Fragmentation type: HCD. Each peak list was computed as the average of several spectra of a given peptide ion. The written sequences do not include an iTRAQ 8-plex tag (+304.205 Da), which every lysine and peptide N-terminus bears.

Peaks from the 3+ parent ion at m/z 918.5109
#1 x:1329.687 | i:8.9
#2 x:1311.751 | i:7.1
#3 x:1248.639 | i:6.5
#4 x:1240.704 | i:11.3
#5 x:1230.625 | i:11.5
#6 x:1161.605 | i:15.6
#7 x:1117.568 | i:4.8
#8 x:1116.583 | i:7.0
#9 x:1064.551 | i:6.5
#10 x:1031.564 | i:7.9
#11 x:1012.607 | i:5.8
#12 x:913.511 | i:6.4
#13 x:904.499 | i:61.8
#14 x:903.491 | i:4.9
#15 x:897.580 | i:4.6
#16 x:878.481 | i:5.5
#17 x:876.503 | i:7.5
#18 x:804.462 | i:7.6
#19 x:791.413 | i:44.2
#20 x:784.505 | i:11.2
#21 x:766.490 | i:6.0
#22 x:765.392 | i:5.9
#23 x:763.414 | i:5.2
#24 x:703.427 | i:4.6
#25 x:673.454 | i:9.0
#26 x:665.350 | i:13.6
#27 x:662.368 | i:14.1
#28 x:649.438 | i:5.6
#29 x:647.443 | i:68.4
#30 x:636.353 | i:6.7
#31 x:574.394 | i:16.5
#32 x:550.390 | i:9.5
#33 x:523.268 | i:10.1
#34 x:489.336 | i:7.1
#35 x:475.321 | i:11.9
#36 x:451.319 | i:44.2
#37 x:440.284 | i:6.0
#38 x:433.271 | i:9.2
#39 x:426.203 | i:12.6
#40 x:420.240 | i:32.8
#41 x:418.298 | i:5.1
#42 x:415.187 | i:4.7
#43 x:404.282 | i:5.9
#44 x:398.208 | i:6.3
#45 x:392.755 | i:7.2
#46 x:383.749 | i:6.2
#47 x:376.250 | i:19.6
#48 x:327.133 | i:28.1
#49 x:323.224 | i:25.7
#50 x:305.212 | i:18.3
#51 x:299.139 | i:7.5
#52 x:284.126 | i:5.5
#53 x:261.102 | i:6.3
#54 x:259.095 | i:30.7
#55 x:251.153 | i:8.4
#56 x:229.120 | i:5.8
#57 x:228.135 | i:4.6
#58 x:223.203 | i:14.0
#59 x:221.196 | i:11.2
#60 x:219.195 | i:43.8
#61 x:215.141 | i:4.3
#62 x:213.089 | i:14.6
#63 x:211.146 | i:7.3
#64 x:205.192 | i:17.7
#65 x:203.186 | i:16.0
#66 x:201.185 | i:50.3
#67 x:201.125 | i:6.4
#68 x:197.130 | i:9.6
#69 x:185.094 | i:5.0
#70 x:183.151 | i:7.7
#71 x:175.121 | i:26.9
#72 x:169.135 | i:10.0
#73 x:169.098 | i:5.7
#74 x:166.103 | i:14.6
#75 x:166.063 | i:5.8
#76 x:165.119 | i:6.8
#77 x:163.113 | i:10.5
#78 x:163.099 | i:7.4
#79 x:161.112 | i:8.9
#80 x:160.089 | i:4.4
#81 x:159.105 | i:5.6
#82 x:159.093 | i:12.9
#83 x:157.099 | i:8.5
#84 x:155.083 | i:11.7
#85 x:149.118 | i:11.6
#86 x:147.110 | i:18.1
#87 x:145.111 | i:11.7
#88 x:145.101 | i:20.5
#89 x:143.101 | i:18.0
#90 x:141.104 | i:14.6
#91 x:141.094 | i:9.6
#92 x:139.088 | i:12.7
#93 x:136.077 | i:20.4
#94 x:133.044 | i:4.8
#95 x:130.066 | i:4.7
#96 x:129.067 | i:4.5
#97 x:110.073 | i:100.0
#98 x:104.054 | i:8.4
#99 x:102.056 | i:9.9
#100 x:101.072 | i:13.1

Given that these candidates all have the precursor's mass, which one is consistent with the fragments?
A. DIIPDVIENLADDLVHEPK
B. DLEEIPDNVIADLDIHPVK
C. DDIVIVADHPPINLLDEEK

The answer is DLEEIPDNVIADLDIHPVK, option B.

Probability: 99%
Marked peaks: 102.056 = imm. E, 110.073 = imm. H, 305.212 = intact tag, 327.133 = internal-PDN, 392.755 = y4^2, 415.187 = internal-ADLD, 420.240 = b1, 426.203 = internal-PDNV, 451.319 = y1, 550.390 = y2, 647.443 = y3, 662.368 = b3, 763.414 = a4, 766.490 = y4-18, 784.505 = y4, 791.413 = b4, 876.503 = a5, 897.580 = y5, 904.499 = b5, 1012.607 = y6, 1116.583 = b7, 1117.568 = b7+i, 1230.625 = b8, 1240.704 = y8, 1311.751 = y9, 1329.687 = b9